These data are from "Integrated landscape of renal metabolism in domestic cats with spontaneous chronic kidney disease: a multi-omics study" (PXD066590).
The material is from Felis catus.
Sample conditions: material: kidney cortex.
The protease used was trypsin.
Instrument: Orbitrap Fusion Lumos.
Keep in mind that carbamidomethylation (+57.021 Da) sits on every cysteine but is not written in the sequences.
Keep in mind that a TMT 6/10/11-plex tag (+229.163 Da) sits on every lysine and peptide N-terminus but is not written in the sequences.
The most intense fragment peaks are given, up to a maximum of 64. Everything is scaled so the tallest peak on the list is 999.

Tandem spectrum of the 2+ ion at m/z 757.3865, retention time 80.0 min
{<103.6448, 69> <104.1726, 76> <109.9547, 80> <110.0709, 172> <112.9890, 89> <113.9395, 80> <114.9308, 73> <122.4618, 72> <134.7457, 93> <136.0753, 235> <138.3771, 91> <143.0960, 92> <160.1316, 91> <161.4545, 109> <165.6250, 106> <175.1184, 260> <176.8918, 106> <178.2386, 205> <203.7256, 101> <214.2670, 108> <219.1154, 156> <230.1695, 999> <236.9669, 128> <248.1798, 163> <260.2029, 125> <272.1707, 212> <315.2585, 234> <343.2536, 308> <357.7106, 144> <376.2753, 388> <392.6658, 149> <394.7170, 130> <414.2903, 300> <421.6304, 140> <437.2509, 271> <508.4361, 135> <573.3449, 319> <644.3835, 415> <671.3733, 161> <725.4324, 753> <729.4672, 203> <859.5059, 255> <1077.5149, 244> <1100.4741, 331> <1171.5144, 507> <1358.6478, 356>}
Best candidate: IAPCYQDYVR
Estimated confidence: 0.99
Modified residues: only the fixed ones; Elemental formula: C65[13C]4H105N16[15N]O19S; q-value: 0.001; Protein match: Integrin subunit alpha 4 (ITGA4, A0ABI7YWT4); Taxon: Felis catus; Order taken from the database: P3-C4, Y5-D7, Y8-V9
Peak labels:
175.1184 → y1
437.2509 → y3
1100.4741 → y8
1171.5144 → y9
343.2536 → b1
414.2903 → b2
671.3733 → b4
1077.5149 → b7
315.2585 → a1
136.0753 → Imm-Y
230.1695 → whole tag